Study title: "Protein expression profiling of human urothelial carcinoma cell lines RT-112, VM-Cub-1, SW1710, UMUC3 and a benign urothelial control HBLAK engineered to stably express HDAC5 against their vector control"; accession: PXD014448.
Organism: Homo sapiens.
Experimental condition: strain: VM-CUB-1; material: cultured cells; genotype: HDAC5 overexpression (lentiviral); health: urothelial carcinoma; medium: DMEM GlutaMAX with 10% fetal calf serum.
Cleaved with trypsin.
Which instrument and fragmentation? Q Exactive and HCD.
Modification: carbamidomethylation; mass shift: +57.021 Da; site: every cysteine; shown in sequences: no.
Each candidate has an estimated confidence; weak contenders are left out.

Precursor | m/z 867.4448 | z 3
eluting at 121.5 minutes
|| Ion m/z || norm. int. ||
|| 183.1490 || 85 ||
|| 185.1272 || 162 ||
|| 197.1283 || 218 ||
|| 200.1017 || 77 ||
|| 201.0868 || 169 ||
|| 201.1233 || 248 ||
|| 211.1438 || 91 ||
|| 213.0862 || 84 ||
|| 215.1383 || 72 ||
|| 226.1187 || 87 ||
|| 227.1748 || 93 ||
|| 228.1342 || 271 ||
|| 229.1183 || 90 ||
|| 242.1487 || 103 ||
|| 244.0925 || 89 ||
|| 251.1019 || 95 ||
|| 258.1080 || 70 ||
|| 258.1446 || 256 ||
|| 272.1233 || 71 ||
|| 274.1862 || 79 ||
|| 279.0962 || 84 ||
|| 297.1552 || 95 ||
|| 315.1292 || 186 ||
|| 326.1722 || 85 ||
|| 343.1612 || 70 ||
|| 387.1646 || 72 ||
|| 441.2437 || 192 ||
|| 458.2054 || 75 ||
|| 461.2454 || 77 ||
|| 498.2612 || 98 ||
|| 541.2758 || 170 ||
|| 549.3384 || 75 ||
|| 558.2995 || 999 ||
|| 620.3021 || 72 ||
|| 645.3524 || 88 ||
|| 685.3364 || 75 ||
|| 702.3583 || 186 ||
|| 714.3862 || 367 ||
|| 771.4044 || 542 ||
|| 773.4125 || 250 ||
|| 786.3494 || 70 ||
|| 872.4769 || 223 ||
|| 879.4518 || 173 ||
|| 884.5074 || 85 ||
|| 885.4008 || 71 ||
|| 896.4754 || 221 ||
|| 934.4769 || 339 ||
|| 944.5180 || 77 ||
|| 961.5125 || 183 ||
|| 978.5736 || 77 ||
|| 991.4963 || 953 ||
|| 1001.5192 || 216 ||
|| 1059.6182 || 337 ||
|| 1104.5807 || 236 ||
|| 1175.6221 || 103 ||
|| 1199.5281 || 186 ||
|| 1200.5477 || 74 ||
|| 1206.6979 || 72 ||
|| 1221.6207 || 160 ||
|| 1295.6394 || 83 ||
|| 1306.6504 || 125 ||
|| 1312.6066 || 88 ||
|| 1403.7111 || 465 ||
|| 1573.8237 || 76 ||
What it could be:
1. AEAWEGAAVAQDLLALGYGGVPGAASR, 0.99
Mods: none
Share of listed intensity explained: 55%
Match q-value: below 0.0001
Protein's organism: Homo sapiens
Measured neutral mass: 2599.313 Da
Order not fixed by the main ion series: A1-E2, E5-A8, A10-D12, G20-V21, G23-R27
Explained peaks:
* 185.1272 = int. LA
* 197.1283 = int. VP
* 200.1017 = int. AQ
* 201.0868 = b2
* 201.1233 = int. DL-28
* 226.1187 = int. PGA
* 227.1748 = int. LL
* 229.1183 = int. DL
* 242.1487 = int. AAV
* 244.0925 = int. QD
* 258.1080 = int. EGA
* 272.1233 = b3
* 297.1552 = int. PGAA
* 315.1292 = int. AQD
* 387.1646 = int. EAW
* 458.2054 = b4
* 461.2454 = y5
* 541.2758 = y6-17
* 558.2995 = y6
* 714.3862 = y8
* 771.4044 = y9
* 786.3494 = b8
* 885.4008 = b9
* 934.4769 = y10
* 991.4963 = y11
* 1104.5807 = y12
* 1175.6221 = y13
* 1199.5281 = b12
* 1312.6066 = b13